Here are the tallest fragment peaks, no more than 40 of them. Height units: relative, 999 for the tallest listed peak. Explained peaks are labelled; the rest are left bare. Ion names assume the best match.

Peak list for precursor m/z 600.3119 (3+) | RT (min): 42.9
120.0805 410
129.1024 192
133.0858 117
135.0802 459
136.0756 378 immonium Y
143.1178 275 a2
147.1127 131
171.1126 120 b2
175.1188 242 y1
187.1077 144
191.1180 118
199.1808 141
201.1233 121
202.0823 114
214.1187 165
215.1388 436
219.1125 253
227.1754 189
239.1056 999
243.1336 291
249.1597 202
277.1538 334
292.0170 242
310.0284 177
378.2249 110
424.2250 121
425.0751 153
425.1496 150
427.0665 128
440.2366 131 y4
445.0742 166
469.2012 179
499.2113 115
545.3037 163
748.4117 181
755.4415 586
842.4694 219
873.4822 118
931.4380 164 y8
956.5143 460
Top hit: VAGGVVNSALYNVDAGHR
Probability: 60%
Next best: something unlisted - 40%
Precursor neutral mass: 1797.914 Da

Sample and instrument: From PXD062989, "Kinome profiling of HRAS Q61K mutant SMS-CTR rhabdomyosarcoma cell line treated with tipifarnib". Biological source: Homo sapiens. Digest: trypsin. Mass spectrometer: Q Exactive HF. Fragmentation method: HCD.